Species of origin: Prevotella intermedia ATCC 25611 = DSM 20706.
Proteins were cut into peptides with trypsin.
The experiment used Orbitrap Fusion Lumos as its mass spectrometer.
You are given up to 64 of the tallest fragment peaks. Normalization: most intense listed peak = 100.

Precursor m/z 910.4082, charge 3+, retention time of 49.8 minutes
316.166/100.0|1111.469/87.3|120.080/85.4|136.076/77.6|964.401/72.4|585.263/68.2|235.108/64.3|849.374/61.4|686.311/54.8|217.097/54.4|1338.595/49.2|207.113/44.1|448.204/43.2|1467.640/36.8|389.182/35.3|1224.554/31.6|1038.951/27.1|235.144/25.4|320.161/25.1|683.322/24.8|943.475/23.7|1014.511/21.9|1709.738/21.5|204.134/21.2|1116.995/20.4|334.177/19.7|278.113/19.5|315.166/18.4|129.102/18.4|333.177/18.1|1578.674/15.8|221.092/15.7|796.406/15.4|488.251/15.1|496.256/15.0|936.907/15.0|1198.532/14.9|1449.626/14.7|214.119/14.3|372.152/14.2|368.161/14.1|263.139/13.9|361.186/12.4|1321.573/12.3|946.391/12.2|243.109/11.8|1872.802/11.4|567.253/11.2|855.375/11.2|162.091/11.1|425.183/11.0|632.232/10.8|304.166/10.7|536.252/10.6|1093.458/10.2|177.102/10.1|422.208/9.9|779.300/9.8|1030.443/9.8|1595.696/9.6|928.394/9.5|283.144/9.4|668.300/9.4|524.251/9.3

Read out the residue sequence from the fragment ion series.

In neutral form, the 3+ precursor at m/z 910.4082 has a mass of 2728.203 Da.

Take water plus a proton (19.018) as the start and read the y series from the C-terminus:
y2 204.134: +185.116 = perhaps G + K (order unknown)
y3 333.177: +129.043 = E
y4 448.204: +115.027 = D
y5 585.263: +137.059 = H
y6 686.311: +101.048 = T
y7 849.374: +163.063 = Y
y8 964.401: +115.027 = D
y9 1111.469: +147.068 = F
y10 1224.554: +113.085 = L/I
y11 1338.595: +114.041 = N
y12 1467.640: +129.045 = E
y13 1595.696: +128.056 = Q
y14 1709.738: +114.042 = N
y15 1872.802: +163.064 = Y
Remainder from the last y ion to MH+: 856.41 = unidentified residues

b ladder from the N-terminus, baseline proton = 1.007:
b2 235.108: +234.101 = perhaps A + Y, or F + S, or H + P (order unknown)
b3 334.177: +99.069 = V

From b 334.177, y 1872.802 and the neutral mass: 523.24 = unidentified residues

Combined: [234.101]V[523.24]YNQENLFDYTHDE[185.116]. These steps give only the mass of each gap. L stands for leucine or isoleucine, which have the same mass.

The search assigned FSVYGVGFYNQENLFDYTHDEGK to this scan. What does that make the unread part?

Gap 234.101 -> FS (234.100)
Gap 523.24 -> YGVGF (523.243)
Gap 185.116 -> GK (185.116)
The whole peptide comes to 2728.208 Da, against 2728.203 measured.

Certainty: very strong
Fragment ions: {"F immonium": 120.080, "y1-H2O": 129.102, "Y immonium": 136.076, "y2": 204.134, "a2": 207.113, "int. GVG": 214.119, "b2-H2O": 217.097, "int. YG": 221.092, "b2": 235.108, "int. VY-CO": 235.144, "int. NQ": 243.109, "int. VY": 263.139, "int. YN": 278.113, "int. VGF": 304.166, "y3-H2O": 315.166, "b3-H2O": 316.166, "int. VYG": 320.161, "y3": 333.177, "b3": 334.177, "int. GVGF": 361.186, "int. GFY": 368.161, "int. NQE": 372.152, "int. FYN": 425.183, "y4": 448.204, "b5-H2O": 536.252, "y5-H2O": 567.253, "y5": 585.263, "y6-H2O": 668.300, "y6": 686.311, "y7": 849.374, "y14 2+": 855.375, "y15-NH3 2+": 928.394, "y15 2+": 936.907, "y8-H2O": 946.391, "y8": 964.401, "y17-NH3 2+": 1030.443, "y17 2+": 1038.951, "y9-H2O": 1093.458, "y9": 1111.469, "y19 2+": 1116.995, "y20 2+": 1198.532, "y10": 1224.554, "y11-NH3": 1321.573, "y11": 1338.595, "y12-H2O": 1449.626, "y12": 1467.640, "y13-NH3": 1578.674, "y13": 1595.696, "y14": 1709.738, "y15": 1872.802}